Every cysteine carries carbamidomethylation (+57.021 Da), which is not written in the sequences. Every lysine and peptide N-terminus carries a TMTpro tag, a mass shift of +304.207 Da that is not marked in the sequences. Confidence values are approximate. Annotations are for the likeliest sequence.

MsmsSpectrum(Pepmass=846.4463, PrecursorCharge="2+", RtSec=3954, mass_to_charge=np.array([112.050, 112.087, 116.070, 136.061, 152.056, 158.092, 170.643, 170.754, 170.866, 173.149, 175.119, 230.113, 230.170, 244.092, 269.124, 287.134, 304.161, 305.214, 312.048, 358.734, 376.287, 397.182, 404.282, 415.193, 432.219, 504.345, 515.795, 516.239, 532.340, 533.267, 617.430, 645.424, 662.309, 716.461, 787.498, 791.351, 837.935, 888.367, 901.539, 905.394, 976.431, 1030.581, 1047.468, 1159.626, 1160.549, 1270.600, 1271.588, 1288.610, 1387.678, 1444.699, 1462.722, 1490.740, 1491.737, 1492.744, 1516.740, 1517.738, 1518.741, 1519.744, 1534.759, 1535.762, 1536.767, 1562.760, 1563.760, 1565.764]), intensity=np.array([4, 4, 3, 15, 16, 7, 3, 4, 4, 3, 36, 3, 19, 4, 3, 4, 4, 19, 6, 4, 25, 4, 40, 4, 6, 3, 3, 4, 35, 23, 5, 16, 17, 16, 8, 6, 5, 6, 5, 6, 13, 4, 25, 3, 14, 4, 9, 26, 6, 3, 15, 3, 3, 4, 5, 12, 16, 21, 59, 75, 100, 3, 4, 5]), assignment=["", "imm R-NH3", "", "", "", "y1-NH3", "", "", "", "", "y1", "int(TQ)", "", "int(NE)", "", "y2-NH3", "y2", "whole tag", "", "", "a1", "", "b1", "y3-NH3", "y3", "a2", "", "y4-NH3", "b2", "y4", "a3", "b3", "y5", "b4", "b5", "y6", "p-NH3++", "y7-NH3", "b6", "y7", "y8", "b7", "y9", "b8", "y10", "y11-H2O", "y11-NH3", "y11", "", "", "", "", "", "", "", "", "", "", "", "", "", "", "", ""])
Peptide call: VQIAANEETQER [0.99]
Modified residues: only the fixed ones
Theoretical neutral mass: 1690.8811 Da
Share of listed intensity explained: 49%
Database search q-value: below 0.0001
Protein: Nuclear autoantigenic sperm protein (NASP, P49321)
Position in protein: 456-467
Protein's organism: Homo sapiens
Residues whose order the peaks leave open: none

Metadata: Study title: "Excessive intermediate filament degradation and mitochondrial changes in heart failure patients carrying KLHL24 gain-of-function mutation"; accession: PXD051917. The sample originates from Homo sapiens. The peptides result from digestion with trypsin. Setup: Orbitrap Exploris 480, HCD.